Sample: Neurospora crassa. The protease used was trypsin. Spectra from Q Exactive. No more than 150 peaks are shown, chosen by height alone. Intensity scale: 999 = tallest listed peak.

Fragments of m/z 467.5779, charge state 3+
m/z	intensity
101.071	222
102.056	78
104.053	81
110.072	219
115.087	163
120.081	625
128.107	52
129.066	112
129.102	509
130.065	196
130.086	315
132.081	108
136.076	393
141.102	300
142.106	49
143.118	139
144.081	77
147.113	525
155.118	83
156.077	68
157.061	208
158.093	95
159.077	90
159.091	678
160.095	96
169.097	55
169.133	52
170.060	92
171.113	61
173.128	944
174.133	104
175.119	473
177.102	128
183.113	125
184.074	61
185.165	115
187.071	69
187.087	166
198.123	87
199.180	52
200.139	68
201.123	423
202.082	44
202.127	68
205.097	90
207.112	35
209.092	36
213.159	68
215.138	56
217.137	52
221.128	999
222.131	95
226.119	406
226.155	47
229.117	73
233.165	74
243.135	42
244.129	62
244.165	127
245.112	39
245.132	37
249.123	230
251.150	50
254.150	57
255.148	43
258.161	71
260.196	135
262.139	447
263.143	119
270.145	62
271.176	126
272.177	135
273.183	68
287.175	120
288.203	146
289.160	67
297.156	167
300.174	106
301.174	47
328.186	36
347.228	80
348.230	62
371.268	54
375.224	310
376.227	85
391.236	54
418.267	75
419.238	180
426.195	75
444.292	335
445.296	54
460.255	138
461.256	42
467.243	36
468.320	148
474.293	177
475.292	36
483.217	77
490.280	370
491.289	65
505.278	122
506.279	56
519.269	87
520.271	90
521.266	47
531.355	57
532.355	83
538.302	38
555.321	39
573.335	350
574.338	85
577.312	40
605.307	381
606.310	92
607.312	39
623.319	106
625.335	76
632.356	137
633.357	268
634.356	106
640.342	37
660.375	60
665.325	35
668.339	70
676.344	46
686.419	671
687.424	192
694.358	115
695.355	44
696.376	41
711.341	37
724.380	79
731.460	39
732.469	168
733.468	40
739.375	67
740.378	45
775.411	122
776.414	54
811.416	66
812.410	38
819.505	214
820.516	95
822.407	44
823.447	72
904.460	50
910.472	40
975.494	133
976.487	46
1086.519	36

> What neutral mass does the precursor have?
With 1.00728 as the proton mass, (m/z − 1.00728) × 3 = 1399.712 Da.

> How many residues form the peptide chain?
Residues: 13.

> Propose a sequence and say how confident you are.
TVPQAEGLDAMLR (prob. 99%)

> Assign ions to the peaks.
101.071: immonium Q, 102.056: immonium E, 104.053: immonium M, 158.093: y1-NH3, 173.128: a2, 174.133: a2 iso1, 175.119: y1, 183.113: b2-H2O, 201.123: b2, 202.127: b2 iso1, 271.176: y2-NH3, 288.203: y2, 297.156: int(PQA), 426.195: int(PQAE), 483.217: int(PQAEG), 490.280: y4, 605.307: y5, 606.310: y5 iso1, 607.312: y5 iso2, 665.325: b7-H2O, 775.411: y7, 776.414: y7 iso1, 904.460: y8, 975.494: y9, 1086.519: y10-NH3

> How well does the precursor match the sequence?
The deviation from the calculated m/z of 467.5783 is -0.8 ppm.

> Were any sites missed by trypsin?
The peptide contains none.

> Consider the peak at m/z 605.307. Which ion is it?
The identity of the m/z 605.307 peak is y5: the last 5 residues (DAMLR), charge 1+.